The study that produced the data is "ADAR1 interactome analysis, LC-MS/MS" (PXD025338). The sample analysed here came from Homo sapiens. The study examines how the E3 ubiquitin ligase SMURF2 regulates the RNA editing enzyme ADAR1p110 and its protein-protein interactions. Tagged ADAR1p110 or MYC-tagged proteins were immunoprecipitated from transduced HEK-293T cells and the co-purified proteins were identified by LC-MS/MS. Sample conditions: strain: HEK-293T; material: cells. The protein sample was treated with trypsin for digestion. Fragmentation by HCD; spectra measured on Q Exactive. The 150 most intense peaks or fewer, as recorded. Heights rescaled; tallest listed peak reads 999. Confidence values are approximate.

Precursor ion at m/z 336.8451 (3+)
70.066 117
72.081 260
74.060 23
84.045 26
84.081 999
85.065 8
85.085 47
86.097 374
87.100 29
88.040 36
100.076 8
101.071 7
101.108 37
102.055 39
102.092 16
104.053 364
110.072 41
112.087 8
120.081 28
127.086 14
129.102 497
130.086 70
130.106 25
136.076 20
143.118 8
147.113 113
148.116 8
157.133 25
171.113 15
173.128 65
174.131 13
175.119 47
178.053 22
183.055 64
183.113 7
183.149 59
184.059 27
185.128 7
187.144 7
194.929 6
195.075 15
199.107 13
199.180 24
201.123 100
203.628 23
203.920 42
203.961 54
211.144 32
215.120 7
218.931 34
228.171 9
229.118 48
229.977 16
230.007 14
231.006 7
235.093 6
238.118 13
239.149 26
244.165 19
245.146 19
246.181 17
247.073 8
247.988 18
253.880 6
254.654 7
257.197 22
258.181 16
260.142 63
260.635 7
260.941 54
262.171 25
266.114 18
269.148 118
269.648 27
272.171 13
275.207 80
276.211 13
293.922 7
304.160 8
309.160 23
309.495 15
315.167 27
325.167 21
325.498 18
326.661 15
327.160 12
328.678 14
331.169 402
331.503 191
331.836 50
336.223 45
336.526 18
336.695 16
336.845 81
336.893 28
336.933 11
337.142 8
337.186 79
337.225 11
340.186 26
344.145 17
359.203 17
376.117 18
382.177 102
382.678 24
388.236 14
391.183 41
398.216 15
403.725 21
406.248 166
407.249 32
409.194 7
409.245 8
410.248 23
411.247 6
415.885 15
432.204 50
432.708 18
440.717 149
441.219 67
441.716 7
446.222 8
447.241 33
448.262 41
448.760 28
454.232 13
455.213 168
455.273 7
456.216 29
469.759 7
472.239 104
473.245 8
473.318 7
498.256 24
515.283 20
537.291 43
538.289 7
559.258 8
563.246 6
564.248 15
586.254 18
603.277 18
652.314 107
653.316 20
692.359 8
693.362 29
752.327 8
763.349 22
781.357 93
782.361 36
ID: KVEDMMKK
Chance of being right: 99%
Other contenders: none close
Mods: none; Formula: C42H77N11O13S2; Monoisotopic mass: 1007.5144 Da; Error: -0.9 ppm; Intensity explained: 70%; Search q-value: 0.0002; Protein: Elongation factor 2 (EEF2, P13639); Measured neutral mass: 1007.513 Da; Order not shown by the fragments: none
Fragment matches:
Imm-V	72.081
y1++	74.060
Imm-E-H2O	84.045
Imm-K-NH3	84.081
Imm-K-NH3 13C	85.085
Imm-D	88.040
a1	101.108
Imm-E	102.055
Imm-M	104.053
y1-H2O	129.102
y1-NH3	130.086
y1-H2O 13C	130.106
y1	147.113
y1 13C	148.116
int VE-CO	201.123
y3++	203.628
b2-NH3	211.144
b2	228.171
int VE	229.118
int DM	247.073
y2-H2O	257.197
y2-NH3	258.181
int MK	260.142
y4-NH3++	260.635
y4++	269.148
y4++ 13C	269.648
y2	275.207
y2 13C	276.211
y5++	326.661
y5++ 13C	327.160
prec-NH3+++	331.169
prec-NH3+++ 13C	331.503
prec-NH3+++ 13C2	331.836
prec+++	336.845
b3-NH3	340.186
int VED	344.145
int EDM	376.117
y6-H2O++	382.177
y6-H2O++ 13C	382.678
y3-H2O	388.236
y6++	391.183
y3	406.248
y3 13C	407.249
y7-NH3++	432.204
y7-NH3++ 13C	432.708
y7++	440.717
y7++ 13C	441.219
y7++ 13C2	441.716
b4-H2O	454.232
b4-NH3	455.213
b4-NH3 13C	456.216
b4	472.239
b4 13C	473.245
y4	537.291
y4 13C	538.289
b5-NH3	586.254
b5	603.277
y5	652.314
y5 13C	653.316
y6-H2O	763.349
y6	781.357
y6 13C	782.361